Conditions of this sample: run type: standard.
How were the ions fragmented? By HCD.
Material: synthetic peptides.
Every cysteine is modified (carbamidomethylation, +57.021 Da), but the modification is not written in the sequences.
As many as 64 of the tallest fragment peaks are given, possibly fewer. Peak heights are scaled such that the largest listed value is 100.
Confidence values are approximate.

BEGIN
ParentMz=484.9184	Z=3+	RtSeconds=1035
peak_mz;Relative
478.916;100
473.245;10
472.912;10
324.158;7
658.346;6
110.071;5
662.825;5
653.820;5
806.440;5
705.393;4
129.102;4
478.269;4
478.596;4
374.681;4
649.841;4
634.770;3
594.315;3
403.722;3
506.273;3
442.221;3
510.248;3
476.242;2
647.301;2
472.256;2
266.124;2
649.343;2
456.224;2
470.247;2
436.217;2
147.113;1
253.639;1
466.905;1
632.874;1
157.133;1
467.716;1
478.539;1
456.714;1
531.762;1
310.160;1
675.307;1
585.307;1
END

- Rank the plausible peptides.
  HQMIHTGEKPFK, 99%

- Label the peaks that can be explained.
  147.113 y_1; 705.393 y_6; 806.440 y_7; 403.722 y_7^2; 472.256 y_8^2; 594.315 y_10^2; 658.346 y_11^2; 266.124 b_2; 510.248 b_4; 647.301 b_5; 324.158 b_5^2; 374.681 b_6^2; 467.716 b_8^2; 531.762 b_9^2; 653.820 b_11^2; 129.102 y_1-H2O; 585.307 y_10-H2O^2; 649.343 y_11-H2O^2; 478.916 precursor-H2O^3; 110.071 imm. H

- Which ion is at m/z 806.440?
  For m/z 806.440, the assignment is y_7: the last 7 residues (TGEKPFK), charge 1+.

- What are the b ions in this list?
  b2, b4, b5, b6, b8, b9 and b11.